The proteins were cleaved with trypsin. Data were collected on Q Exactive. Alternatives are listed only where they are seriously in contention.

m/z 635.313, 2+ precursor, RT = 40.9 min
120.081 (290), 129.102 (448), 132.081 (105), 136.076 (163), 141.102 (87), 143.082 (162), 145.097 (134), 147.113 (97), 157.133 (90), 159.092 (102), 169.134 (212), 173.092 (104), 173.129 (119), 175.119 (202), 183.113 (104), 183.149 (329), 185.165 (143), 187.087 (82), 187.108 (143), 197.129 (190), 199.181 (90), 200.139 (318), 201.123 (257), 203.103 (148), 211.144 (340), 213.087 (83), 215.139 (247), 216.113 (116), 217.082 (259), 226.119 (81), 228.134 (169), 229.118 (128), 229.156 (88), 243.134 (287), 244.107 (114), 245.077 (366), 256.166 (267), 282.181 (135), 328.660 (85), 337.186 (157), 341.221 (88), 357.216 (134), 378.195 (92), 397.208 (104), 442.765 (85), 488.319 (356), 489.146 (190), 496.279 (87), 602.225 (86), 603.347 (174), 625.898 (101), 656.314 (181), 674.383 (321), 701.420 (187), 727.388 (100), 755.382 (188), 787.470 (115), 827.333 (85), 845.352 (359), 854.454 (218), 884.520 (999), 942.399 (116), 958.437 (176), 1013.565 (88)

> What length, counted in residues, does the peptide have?
Peptide length = 11 residues.

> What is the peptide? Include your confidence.
DEEDLKDIPVP
How sure: 0.99

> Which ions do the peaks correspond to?
* 197.129 = y2-H2O
* 215.139 = y2
* 217.082 = a2
* 245.077 = b2
* 489.146 = b4
* 602.225 = b5
* 845.352 = b7
* 958.437 = b8

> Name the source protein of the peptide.
Elongation factor 2 (AA0117_g10212, A0A177DKK1, Alternaria alternata), residues 83 to 93.

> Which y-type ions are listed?
y2.